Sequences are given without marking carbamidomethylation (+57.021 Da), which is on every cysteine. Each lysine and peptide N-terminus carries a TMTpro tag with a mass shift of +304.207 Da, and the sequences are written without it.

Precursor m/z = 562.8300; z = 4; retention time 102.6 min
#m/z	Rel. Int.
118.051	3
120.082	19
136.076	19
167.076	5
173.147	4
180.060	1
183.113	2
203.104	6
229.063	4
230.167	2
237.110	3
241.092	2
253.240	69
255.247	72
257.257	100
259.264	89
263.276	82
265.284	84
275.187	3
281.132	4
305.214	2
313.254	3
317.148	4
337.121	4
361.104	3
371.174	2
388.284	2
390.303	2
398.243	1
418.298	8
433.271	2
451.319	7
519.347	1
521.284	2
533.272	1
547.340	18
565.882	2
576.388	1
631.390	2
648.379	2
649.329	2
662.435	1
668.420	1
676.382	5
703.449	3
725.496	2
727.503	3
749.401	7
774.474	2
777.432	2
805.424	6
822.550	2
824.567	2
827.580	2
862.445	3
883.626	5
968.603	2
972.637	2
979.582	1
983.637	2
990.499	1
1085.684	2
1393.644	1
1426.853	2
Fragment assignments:
451.319: y1
883.626: y2
418.298: b1
547.340: b2
676.382: b3
805.424: b4
862.445: b5
1426.853: y7-NH3
390.303: a1
519.347: a2
777.432: a4
120.082: immonium F
305.214: cleaved tag
Match: LEEEGEQFVKK - fairly high
Monoisotopic mass: 2247.2932 Da
Share of listed intensity explained: 11%
Bonds covered: 7 of 10
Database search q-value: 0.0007
From protein: Sterol carrier protein 2 (Scp2, G3GW11)
Position in protein: 444-454
Species: Cricetulus griseus

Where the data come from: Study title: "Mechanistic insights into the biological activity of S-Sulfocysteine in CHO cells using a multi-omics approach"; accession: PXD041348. Source organism: Cricetulus griseus. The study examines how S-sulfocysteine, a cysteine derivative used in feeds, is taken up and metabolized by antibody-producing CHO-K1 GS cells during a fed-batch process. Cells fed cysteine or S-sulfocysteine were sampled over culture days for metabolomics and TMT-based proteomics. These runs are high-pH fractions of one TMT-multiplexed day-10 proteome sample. Sample conditions: run type: fraction series; strain: CHO-K1 GS; material: cells; extract: tryptic peptides, high pH reversed-phase fraction; fraction: fraction 2. The digest was prepared with trypsin. The mass spectrometer was timsTOF Pro.